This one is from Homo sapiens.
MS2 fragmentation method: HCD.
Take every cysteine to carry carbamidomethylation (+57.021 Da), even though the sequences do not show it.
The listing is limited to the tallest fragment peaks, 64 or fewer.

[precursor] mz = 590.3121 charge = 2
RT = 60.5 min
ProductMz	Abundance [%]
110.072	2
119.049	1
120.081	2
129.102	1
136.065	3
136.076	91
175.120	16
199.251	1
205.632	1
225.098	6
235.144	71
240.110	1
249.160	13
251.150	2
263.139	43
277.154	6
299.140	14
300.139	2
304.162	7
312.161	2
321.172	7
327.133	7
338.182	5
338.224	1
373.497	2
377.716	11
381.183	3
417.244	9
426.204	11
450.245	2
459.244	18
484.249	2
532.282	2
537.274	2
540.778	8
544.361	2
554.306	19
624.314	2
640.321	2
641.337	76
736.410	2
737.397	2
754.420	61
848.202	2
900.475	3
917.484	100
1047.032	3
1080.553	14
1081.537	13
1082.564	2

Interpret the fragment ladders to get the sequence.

A precursor at m/z 590.3121 with charge 2+ means a neutral mass of 1178.610 Da.

Here is the y series, read from the C-terminus and starting from water plus a proton (19.018):
y1 175.120: +156.102 = R
y2 304.162: +129.042 = E
y3 417.244: +113.082 = L/I
y4 554.306: +137.062 = H
y5 641.337: +87.031 = S
y6 754.420: +113.083 = L/I
y7 917.484: +163.064 = Y
y8 1080.553: +163.069 = Y
Delta (MH+ - last y): 99.06 = V

Start at 1.007 (a proton) and follow the b series from the N-terminus:
b2 263.139: +262.132 = a gap (could be V + Y, in either order)
b3 426.204: +163.065 = Y

Result: VYYLSHLER, 1178.608 Da (calculated). These steps cannot tell L from I.

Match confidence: confident, 99%
Ion assignments:
- immonium H, 110.072
- immonium Y, 136.076
- y1, 175.120
- internal-SH, 225.098
- a2, 235.144
- internal-YL-CO, 249.160
- internal-HL, 251.150
- b2, 263.139
- internal-YL, 277.154
- internal-YY-CO, 299.140
- y2, 304.162
- y5²⁺, 321.172
- internal-YY, 327.133
- internal-LSH, 338.182
- y6²⁺, 377.716
- y3, 417.244
- b3, 426.204
- y7-H2O²⁺, 450.245
- y7²⁺, 459.244
- y4-NH3, 537.274
- y8²⁺, 540.778
- y4, 554.306
- y5-NH3, 624.314
- y5, 641.337
- y6-H2O, 736.410
- y6-NH3, 737.397
- y6, 754.420
- y7, 917.484
- y8, 1080.553